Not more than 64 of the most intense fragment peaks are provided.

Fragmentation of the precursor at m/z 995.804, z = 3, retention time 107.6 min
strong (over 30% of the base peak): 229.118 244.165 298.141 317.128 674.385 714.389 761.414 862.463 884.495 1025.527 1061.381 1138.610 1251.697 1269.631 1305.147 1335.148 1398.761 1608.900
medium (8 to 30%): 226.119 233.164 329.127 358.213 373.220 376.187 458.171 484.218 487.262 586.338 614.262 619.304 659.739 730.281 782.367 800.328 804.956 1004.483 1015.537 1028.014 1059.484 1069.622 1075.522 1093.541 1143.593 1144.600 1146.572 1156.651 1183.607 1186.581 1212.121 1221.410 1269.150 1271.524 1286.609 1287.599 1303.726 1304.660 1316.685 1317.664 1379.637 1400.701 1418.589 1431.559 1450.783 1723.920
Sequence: GVC(cam)PAEWMDSEDPLFILYTSGSTGKPK
Match probability: 0.99
Modifications: carbamidomethylation on C3
Monoisotopic mass: 2984.3936 Da
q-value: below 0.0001
Protein's organism: Myxococcus xanthus
Precursor neutral mass: 2984.390 Da
Identified fragments: 244.165 = y2, 298.141 = int. PAE, 317.128 = b3, 329.127 = int. C(cam)PA, 358.213 = int. PLF, 458.171 = int. C(cam)PAE, 484.218 = int. PAEW, 614.262 = b6, 674.385 = y7, 761.414 = y8, 804.956 = y15^2, 862.463 = y9, 1025.527 = y10, 1028.014 = y19^2, 1093.541 = y20^2, 1138.610 = y11, 1186.581 = y21^2, 1251.697 = y12, 1286.609 = y23^2, 1335.148 = y24^2, 1398.761 = y13, 1608.900 = y15, 1723.920 = y16

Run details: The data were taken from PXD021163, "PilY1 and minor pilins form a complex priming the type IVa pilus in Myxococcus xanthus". The sample derives from Myxococcus xanthus DK 1622. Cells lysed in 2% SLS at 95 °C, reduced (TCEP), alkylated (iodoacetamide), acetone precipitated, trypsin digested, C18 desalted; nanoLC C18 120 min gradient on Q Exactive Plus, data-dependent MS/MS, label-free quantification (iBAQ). Sample conditions: strain: DK1622 derivative. Enzymatic digestion was performed using trypsin.